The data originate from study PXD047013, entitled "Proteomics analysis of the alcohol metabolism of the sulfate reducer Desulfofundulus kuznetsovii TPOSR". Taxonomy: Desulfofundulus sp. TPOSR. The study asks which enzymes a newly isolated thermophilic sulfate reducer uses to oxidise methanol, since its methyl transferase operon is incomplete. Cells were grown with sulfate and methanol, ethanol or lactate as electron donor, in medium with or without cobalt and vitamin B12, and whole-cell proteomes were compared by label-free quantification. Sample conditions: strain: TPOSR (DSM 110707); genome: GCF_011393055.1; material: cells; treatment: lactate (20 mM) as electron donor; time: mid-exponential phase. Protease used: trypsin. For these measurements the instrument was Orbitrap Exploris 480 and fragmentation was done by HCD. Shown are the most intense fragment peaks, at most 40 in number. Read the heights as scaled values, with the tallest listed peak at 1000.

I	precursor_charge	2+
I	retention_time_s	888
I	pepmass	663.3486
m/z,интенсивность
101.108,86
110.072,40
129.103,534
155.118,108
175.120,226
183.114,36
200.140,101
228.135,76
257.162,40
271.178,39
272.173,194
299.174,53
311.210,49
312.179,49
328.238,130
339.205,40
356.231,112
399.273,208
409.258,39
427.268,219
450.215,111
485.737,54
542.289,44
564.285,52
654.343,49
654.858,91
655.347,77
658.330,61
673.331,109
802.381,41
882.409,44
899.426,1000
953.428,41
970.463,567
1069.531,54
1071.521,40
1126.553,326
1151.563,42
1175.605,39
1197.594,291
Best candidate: KAGVAPEMMVHR
Confidence: high, 99%
Close rivals: none in contention
PTMs: none; Chemical formula: C56H96N18O15S2; Theoretical neutral mass: 1324.6744 Da; Intensity explained: 75%; Backbone bonds with an ion: 10 of 11; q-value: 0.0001; Protein: Dihydroxy-acid dehydratase (ilvD, A0A6N7INU7); Position in protein: 389-400; Neutral mass: 1324.683 Da
Peak assignments: {"175.120": "y1+", "312.179": "y2+", "542.289": "y4+", "673.331": "y5+", "802.381": "y6+", "899.426": "y7+", "450.215": "y7++", "970.463": "y8+", "485.737": "y8++", "1069.531": "y9+", "1126.553": "y10+", "1197.594": "y11+", "200.140": "b2+", "257.162": "b3+", "356.231": "b4+", "427.268": "b5+", "953.428": "y8-NH3+", "183.114": "b2-NH3+", "339.205": "b4-NH3+", "409.258": "b5-H2O+", "101.108": "a1+", "328.238": "a4+", "399.273": "a5+", "654.343": "parent-H2O++", "228.135": "internal AGV", "299.174": "internal AGVA", "110.072": "imm. H"}